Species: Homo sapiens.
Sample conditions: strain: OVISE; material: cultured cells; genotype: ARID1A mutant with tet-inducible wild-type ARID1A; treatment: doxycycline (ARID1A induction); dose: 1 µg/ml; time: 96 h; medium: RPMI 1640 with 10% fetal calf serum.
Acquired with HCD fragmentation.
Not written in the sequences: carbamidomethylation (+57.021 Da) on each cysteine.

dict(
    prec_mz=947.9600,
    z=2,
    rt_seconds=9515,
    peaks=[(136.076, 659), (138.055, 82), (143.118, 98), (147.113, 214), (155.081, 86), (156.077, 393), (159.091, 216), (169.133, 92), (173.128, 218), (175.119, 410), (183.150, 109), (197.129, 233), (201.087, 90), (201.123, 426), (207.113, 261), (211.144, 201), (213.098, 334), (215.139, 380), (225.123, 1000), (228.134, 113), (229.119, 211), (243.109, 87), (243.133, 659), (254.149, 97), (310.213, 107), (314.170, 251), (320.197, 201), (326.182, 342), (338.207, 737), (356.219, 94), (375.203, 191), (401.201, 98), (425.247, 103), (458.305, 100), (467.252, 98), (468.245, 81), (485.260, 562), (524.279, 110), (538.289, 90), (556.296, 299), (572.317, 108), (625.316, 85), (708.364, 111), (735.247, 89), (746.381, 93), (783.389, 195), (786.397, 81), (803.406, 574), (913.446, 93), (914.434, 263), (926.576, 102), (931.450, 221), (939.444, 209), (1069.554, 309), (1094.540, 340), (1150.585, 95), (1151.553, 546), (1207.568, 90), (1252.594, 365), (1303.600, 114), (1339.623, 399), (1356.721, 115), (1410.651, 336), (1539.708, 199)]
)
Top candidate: [Acetyl]-LSLEASTGYQGSSFVLGH (confidence 0.99)
Mass error: -2.9 ppm | Matched intensity: 71% | Cleavages seen: 15 of 17 | Species: Homo sapiens | Residues the ladder does not order: L1-S2
Fragment ions:
ion	m/z
y(1)	156.077
y(2)	213.098
y(3)	326.182
y(4)	425.247
y(5)	572.317
y(7)	746.381
y(8)	803.406
y(9)	931.450
y(10)	1094.540
y(11)	1151.553
y(12)	1252.594
y(13)	1339.623
y(14)	1410.651
y(15)	1539.708
b(2)	243.133
b(3)	356.219
b(4)	485.260
b(5)	556.296
y(9)-H2O	913.446
y(9)-NH3	914.434
b(2)-H2O	225.123
b(3)-H2O	338.207
b(4)-H2O	467.252
b(5)-H2O	538.289
b(6)-H2O	625.316
b(8)-H2O	783.389
a(2)	215.139
precursor-NH3++	939.444
internal-SL-CO	173.128
internal-EA	201.087
internal-SL	201.123
internal-LEA	314.170
internal-SLEA	401.201
imm(Y)	136.076